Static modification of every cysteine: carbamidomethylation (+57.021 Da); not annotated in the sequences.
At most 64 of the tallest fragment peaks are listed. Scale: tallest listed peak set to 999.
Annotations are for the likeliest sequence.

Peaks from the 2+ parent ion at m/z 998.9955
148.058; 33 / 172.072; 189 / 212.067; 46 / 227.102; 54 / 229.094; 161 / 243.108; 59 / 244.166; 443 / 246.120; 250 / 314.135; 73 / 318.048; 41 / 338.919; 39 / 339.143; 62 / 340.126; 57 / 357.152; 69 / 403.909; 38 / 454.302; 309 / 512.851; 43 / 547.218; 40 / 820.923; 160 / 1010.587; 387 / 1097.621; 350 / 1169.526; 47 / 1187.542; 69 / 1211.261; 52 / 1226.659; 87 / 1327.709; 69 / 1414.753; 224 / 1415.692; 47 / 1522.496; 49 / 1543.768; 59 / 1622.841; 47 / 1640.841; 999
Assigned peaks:
m/z 244.166: y2 +PK
m/z 454.302: y4 +PL
m/z 1010.587: y10
m/z 1097.621: y11 +S
m/z 1226.659: y12 +E
m/z 1327.709: y13 +T
m/z 1414.753: y14 +S
m/z 1640.841: y16 +PE
m/z 820.923: y16²⁺
m/z 172.072: b2 +NG
m/z 229.094: b3 +G
m/z 357.152: b4 +Q
m/z 1622.841: y16-H2O
m/z 212.067: b3-NH3
m/z 339.143: b4-H2O
m/z 340.126: b4-NH3
m/z 227.102: internal-PE
m/z 243.108: internal-GGQ
m/z 314.135: internal-PES
What it could be:
#1 NGGQPESTESPTSGTLPLPK | 99%
Modified residues: none | Monoisotopic mass: 1995.9749 Da | Explained intensity: 83% | Bonds covered: 10 of 19 | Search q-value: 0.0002 | Observed mass: 1995.976 Da

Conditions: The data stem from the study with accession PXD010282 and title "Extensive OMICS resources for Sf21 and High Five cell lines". Organisms in this study: Spodoptera frugiperda and Trichoplusia ni. Sample details: strain: High Five; material: cells; extract: tryptic peptides, high pH reversed-phase prefractionated; method: MaxQuant Andromeda peak list, HCD FTMS. The protein sample was treated with trypsin for digestion. Where isotope peaks gave a fragment's charge, it was converted to its singly charged m/z.